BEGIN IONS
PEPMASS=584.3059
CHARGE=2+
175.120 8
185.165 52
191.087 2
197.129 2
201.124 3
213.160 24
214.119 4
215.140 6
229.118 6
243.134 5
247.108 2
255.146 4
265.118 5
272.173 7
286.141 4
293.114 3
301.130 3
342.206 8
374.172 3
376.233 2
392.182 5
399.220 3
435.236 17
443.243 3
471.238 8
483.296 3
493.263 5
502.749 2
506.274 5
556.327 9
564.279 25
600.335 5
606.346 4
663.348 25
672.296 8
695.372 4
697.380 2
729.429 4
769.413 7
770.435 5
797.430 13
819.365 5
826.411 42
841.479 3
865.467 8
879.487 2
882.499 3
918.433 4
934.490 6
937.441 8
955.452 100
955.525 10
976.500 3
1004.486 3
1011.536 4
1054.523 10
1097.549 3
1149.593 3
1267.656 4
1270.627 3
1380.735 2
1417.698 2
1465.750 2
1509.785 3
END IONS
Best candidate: LVEYVEYPR
Estimated probability: 0.99
Mass error: +0.1 ppm
Bonds covered: 8 of 8
Protein: CTP synthase (pyrG, A0ABY3ZAP3)
Protein positions: 501-509
Protein's organism: Streptomyces rimosus
Precursor neutral mass: 1166.597 Da
Fragment assignments: 175.120 [y1], 185.165 [a2], 201.124 [int. VE-CO], 213.160 [b2], 229.118 [int. VE], 255.146 [y2-NH3], 265.118 [int. EY-CO], 272.173 [y2], 293.114 [int. EY], 342.206 [b3], 374.172 [int. VEY-H2O], 392.182 [int. VEY], 435.236 [y3], 564.279 [y4], 663.348 [y5], 826.411 [y6], 937.441 [y7-H2O], 955.452 [y7], 1054.523 [y8]

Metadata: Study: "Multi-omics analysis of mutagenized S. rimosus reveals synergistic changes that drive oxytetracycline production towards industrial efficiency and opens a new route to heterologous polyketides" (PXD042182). The sample material stems from Streptomyces rimosus subsp. rimosus. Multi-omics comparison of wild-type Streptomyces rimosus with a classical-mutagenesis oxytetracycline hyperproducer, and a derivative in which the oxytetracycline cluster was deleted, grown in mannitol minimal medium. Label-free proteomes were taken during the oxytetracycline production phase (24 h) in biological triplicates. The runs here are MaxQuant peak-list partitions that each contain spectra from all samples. The protease here was trypsin. Run on Q Exactive HF. The software merged each recognised isotope cluster into one peak at charge 1.